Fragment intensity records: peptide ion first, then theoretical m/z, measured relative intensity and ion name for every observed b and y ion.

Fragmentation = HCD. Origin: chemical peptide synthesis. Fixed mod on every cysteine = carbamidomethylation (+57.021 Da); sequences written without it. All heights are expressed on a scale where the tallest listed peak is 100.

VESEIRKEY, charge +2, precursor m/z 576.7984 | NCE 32
182.081 <5> "y1"
229.118 <32> "b2"
311.124 <1> "y2"
316.150 <3> "b3"
354.706 <1> "y5 2+"
419.227 <2> "y6 2+"
421.740 <1> "b7 2+"
439.219 <3> "y3"
445.193 <1> "b4"
462.743 <26> "y7 2+"
486.261 <13> "b8 2+"
527.264 <24> "y8 2+"
558.277 <1> "b5"
595.320 <8> "y4"
708.404 <22> "y5"
714.378 <2> "b6"
837.446 <12> "y6"
842.473 <5> "b7"
924.479 <100> "y7"
971.516 <2> "b8"
1053.521 <30> "y8"

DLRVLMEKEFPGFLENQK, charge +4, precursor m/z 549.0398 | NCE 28
147.113 <4> "y1"
229.118 <4> "b2"
275.171 <2> "y2"
299.190 <1> "b5 2+"
316.174 <21> "y5 2+"
385.219 <4> "b3"
389.214 <15> "y3"
389.708 <9> "y6 2+"
466.745 <2> "y8 2+"
484.288 <4> "b4"
518.257 <70> "y4"
557.800 <3> "b9 2+"
597.372 <13> "b5"
631.334 <79> "b10 2+"
631.341 <79> "y5"
693.375 <1> "y17 3+"
708.371 <100> "b12 2+"
728.412 <10> "b6"
733.370 <2> "y12 2+"
778.409 <11> "y6"
781.905 <62> "b13 2+"
798.890 <2> "y13 2+"
835.431 <7> "y7"
838.447 <5> "b14 2+"
857.455 <13> "b7"

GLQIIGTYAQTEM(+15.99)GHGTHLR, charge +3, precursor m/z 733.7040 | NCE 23
171.113 <5> "b2"
175.119 <1> "y1"
299.171 <31> "b3"
412.255 <27> "b4"
525.340 <17> "b5"
582.361 <3> "b6"
641.802 <2> "y11 2+"
677.320 <20> "y12 2+"
683.409 <1> "b7"
758.852 <10> "y13 2+"
809.376 <14> "y14 2+"
837.886 <100> "y15 2+"
894.428 <62> "y16 2+"
917.509 <1> "b9"
924.447 <1> "y8"
950.970 <32> "y17 2+"
1015.000 <5> "y18 2+"

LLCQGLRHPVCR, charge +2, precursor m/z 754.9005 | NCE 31
175.119 <99> "y1"
387.206 <20> "b3"
412.719 <17> "y6 2+"
531.271 <100> "y4"
561.801 <13> "y9 2+"
587.829 <17> "b10 2+"
668.330 <90> "y5"
824.431 <15> "y6"
841.471 <50> "b7"
978.530 <56> "b8"
1174.651 <19> "b10"

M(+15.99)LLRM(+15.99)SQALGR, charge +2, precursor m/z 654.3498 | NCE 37
175.119 <100> "y1"
232.140 <25> "y2"
345.224 <8> "y3"
374.211 <10> "b3"
416.262 <10> "y4"
544.320 <38> "y5"
580.832 <13> "y10 2+"
631.352 <34> "y6"

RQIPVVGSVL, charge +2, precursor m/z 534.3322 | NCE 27
132.102 <12> "y1"
231.170 <26> "y2"
285.167 <1> "b2"
297.690 <5> "b5 2+"
318.202 <2> "y3"
347.224 <39> "b6 2+"
375.224 <4> "y4"
375.735 <23> "b7 2+"
398.251 <31> "b3"
419.251 <15> "b8 2+"
468.785 <1> "b9 2+"
474.292 <6> "y5"
495.304 <1> "b4"
594.372 <90> "b5"
670.413 <8> "y7"
693.441 <49> "b6"
750.462 <32> "b7"
837.494 <100> "b8"
936.562 <31> "b9"

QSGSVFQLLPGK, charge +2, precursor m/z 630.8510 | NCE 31
147.113 <11> "y1"
204.134 <10> "y2"
216.098 <4> "b2"
273.119 <1> "b3"
301.187 <100> "y3"
360.151 <2> "b4"
414.271 <16> "y4"
451.279 <2> "y8 2+"
527.355 <5> "y5"
606.288 <2> "b6"
655.414 <7> "y6"
802.482 <25> "y7"
847.431 <6> "b8"
901.551 <8> "y8"
960.515 <4> "b9"
988.583 <4> "y9"
1045.604 <7> "y10"
1132.636 <3> "y11"

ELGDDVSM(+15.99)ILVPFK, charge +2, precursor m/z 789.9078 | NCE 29
147.113 <8> "y1"
243.134 <6> "b2"
294.181 <8> "y2"
300.155 <1> "b3"
391.234 <100> "y3"
415.182 <1> "b4"
432.257 <1> "y7 2+"
475.773 <1> "y8 2+"
490.302 <18> "y4"
525.307 <1> "y9 2+"
530.209 <2> "b5"
603.386 <5> "y5"
629.278 <2> "b6"
716.310 <1> "b7"
716.471 <3> "y6"
725.387 <1> "y13 2+"
863.345 <1> "b8"
863.506 <3> "y7"
950.538 <14> "y8"
976.429 <2> "b9"
1049.606 <3> "y9"
1089.513 <2> "b10"
1164.633 <3> "y10"
1188.582 <1> "b11"
1279.660 <1> "y11"
1336.682 <6> "y12"

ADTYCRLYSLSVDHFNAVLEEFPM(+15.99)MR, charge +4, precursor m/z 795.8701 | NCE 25
175.119 <6> "y1"
187.071 <3> "b2"
275.627 <36> "y4 2+"
349.162 <15> "y5 2+"
413.683 <2> "y6 2+"
453.195 <5> "y3"
478.204 <3> "y7 2+"
534.746 <5> "y8 2+"
550.248 <100> "y4"
648.297 <6> "b16 3+"
671.976 <11> "b17 3+"
684.329 <3> "y17 3+"
697.316 <39> "y5"
826.359 <29> "y6"
955.401 <23> "y7"
971.941 <15> "b16 2+"
1007.460 <65> "b17 2+"
1056.994 <89> "b18 2+"
1068.485 <14> "y8"
1069.506 <8> "y18 2+"
1113.536 <37> "b19 2+"
1178.057 <22> "b20 2+"
1242.579 <33> "b21 2+"
1243.578 <26> "b10"
1316.113 <5> "b22 2+"

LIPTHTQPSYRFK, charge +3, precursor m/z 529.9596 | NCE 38
147.113 <50> "y1"
227.175 <24> "b2"
294.181 <5> "y2"
399.219 <12> "y6 2+"
450.282 <5> "y3"
562.335 <3> "b5"
582.301 <24> "y9 2+"
613.346 <10> "y4"
632.825 <5> "y10 2+"
681.352 <15> "y11 2+"
700.378 <12> "y5"
797.430 <100> "y6"
925.489 <25> "y7"
1026.537 <41> "y8"
1163.596 <6> "y9"

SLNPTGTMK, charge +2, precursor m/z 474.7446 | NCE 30
147.113 <32> "y1"
201.123 <100> "b2"
278.153 <3> "y2"
315.166 <5> "b3"
317.665 <15> "y6 2+"
436.222 <15> "y4"
537.270 <14> "y5"
634.323 <96> "y6"
748.366 <84> "y7"

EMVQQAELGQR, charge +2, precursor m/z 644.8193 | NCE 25
175.119 <22> "y1"
261.090 <63> "b2"
303.178 <8> "y2"
360.159 <15> "b3"
360.199 <56> "y3"
401.214 <2> "y7 2+"
465.244 <25> "y8 2+"
473.283 <47> "y4"
488.217 <10> "b4"
514.778 <35> "y9 2+"
580.298 <3> "y10 2+"
602.326 <57> "y5"
616.276 <10> "b5"
673.363 <98> "y6"
687.313 <6> "b6"
801.421 <100> "y7"
816.356 <7> "b7"
929.480 <88> "y8"
986.461 <3> "b9"
1028.548 <33> "y9"
1114.520 <4> "b10"